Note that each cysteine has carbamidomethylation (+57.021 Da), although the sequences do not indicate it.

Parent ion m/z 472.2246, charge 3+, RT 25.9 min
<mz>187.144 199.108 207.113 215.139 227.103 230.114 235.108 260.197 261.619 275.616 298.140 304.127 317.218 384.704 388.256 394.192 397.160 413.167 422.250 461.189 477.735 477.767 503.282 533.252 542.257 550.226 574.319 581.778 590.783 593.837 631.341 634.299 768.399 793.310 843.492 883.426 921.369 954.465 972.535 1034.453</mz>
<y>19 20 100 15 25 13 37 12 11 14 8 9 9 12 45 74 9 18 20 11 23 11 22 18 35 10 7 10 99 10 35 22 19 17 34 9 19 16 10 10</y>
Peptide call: FSPEADHGAN(+0.98)AGLK
Certainty: very high
Mods: deamidation on N10 | Formula: C61H91N17O22 | Error: -0.3 ppm | Residues the ladder does not order: L13-K14
Ion assignments: 260.197 y2, 317.218 y3, 388.256 y4, 503.282 y5, 574.319 y6, 631.341 y7, 768.399 y8, 384.704 y8++, 883.426 y9, 954.465 y10, 477.735 y10++, 542.257 y11++, 590.783 y12++, 394.192 y12+++, 634.299 y13++, 235.108 b2, 533.252 y11-H2O++, 581.778 y12-H2O++, 207.113 a2, 199.108 int(PE-CO), 227.103 int(PE), 298.140 int(PEA), 413.167 int(PEAD), 550.226 int(PEADH)

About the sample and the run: The sample derives from Thermochaetoides thermophila. Experimental condition: material: purified mitochondrial complex I. Proteolytic enzyme: trypsin. Which instrument and fragmentation? Orbitrap Fusion Lumos and HCD.